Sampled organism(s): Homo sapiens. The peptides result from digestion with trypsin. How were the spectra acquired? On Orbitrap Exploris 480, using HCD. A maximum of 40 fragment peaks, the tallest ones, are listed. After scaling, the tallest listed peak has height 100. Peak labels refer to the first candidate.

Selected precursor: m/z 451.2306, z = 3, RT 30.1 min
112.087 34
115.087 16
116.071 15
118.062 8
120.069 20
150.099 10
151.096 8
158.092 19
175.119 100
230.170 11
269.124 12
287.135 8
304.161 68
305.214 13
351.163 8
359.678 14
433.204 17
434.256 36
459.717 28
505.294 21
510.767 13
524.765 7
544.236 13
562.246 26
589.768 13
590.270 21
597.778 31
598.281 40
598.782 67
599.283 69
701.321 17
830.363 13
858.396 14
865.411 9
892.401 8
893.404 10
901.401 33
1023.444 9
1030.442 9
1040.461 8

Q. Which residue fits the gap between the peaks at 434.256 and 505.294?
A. The distance between the peaks is 71.038, which fits the residue mass of alanine (A), 71.037.

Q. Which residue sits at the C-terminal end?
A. Arginine, i.e. R.

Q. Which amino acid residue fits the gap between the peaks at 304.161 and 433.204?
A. A difference of 129.043 is observed; it matches glutamate (E), residue mass 129.043.

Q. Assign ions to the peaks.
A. {"175.119": "y1 +R", "304.161": "y2 +E", "433.204": "y3 +E", "562.246": "y4 +E", "359.678": "y5^2 +R", "459.717": "y7^2 +AE", "434.256": "b1 +(+304.21)-E", "505.294": "b2 +A", "524.765": "b6^2", "158.092": "y1-NH3", "287.135": "y2-NH3", "544.236": "y4-H2O", "701.321": "y5-NH3", "351.163": "y5-NH3^2", "830.363": "y6-NH3", "901.401": "y7-NH3", "112.087": "imm R-NH3", "305.214": "whole tag"}

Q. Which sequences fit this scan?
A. (+304.21)-EAEREEER [high]

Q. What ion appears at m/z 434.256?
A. For m/z 434.256, the assignment is b1: the first residue (E), charge 1+.

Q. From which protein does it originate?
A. RNA-binding protein 25 (RBM25, P49756), residues 478 to 485.